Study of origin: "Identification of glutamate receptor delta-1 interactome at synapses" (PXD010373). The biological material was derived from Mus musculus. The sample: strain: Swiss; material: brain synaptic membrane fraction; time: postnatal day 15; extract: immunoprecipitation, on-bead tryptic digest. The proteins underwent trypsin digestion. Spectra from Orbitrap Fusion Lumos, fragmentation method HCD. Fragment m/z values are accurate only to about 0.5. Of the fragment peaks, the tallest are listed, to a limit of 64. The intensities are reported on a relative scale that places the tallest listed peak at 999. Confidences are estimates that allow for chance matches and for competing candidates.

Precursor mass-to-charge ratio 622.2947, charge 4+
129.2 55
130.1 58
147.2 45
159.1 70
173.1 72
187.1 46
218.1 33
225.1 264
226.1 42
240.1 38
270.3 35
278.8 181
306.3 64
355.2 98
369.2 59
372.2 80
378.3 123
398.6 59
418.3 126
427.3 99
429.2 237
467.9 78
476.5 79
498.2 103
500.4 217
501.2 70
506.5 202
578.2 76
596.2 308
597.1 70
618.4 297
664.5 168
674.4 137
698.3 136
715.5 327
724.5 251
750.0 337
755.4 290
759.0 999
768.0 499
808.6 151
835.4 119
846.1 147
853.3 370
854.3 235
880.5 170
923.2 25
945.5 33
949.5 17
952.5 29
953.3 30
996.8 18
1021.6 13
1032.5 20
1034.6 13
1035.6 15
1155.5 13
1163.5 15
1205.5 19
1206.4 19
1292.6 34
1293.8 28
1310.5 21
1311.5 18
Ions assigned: y1 +K = 147.2; y2 +A = 218.1; y5 +PGG = 429.2; y6 +S(+79.97) = 596.2; y8 2+ +SI = 398.6; y9 +G = 853.3; y9 2+ = 427.3; y10 +V = 952.5; b2 +SH = 225.1; b3 +F = 372.2; b13 2+ = 724.5; b14 2+ +S = 768.0; b16 2+ +VG = 846.1; y1-NH3 = 130.1; y6-H3PO4 = 498.2; y6-H2O = 578.2; y7-H3PO4 2+ = 306.3; y8-H3PO4 = 698.3; y9-H3PO4 = 755.4; y9-H2O = 835.4; y9-H3PO4 2+ = 378.3; b13-H2O 2+ = 715.5; b14-H2O 2+ = 759.0; b15-H2O 2+ = 808.6; b17-H2O 2+ = 880.5; y6 13C = 597.1; y9 13C = 854.3
Best hit: SHFESSTVRVESTSVGSIS(+79.97)PGGAK - 98%
Formula: C101H165N30O41P
Error: +0.4 ppm
Bonds covered: 10 of 23
Protein match: Band 4.1-like protein 3 (Epb41l3, Q9WV92)
Location: 786-809
Taxon: Mus musculus
Precursor neutral mass: 2485.150 Da
Order not shown by the fragments: S1-H2, E4-T13, S17-I18, P20-G22